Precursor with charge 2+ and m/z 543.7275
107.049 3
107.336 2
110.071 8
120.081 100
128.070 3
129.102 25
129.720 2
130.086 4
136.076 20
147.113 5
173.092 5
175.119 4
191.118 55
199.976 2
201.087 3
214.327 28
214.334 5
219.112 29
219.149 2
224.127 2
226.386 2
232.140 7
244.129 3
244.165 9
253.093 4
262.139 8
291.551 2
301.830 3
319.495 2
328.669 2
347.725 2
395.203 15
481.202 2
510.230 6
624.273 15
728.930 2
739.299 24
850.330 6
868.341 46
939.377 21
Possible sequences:
1. FAEDNDYGR - confident, 99%
Modifications: none | Molecular formula: C46H63N13O18 | Precursor error: -0.9 ppm | From protein: Leucine--tRNA ligase (leuS, P73274) | Measured neutral mass: 1085.440 Da | Order not fixed by the main ion series: none
Labelled peaks:
mz,ion
120.081,Imm-F
136.076,Imm-Y
173.092,int. AE-CO
175.119,y1
191.118,a2
201.087,int. AE
219.112,b2
232.140,y2
395.203,y3
510.230,y4
624.273,y5
739.299,y6
850.330,y7-H2O
868.341,y7
939.377,y8

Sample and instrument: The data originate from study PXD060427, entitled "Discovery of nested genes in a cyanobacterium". The biological material was derived from Synechocystis sp. PCC 6803. The study combined ribosome profiling and deep proteomics to identify nested genes in the cyanobacterium Synechocystis sp. PCC 6803. FLAG-tagged proteins, including nested-gene products and their host-gene products, with sfGFP-FLAG as control, were expressed from a rhamnose-inducible plasmid and subjected to anti-FLAG co-immunoprecipitation in triplicate. Conditions of this sample: strain: PCC 6803 wild type; material: cells; genotype: wild type carrying rhamnose-inducible FLAG-tagged protein plasmid; medium: CD medium, high-density cultivation; time: 24 h after rhamnose induction; extract: anti-FLAG co-immunoprecipitation eluate. For digestion, trypsin was used. Acquired on Q Exactive HF. Note that fragments of known charge are reported as if singly charged.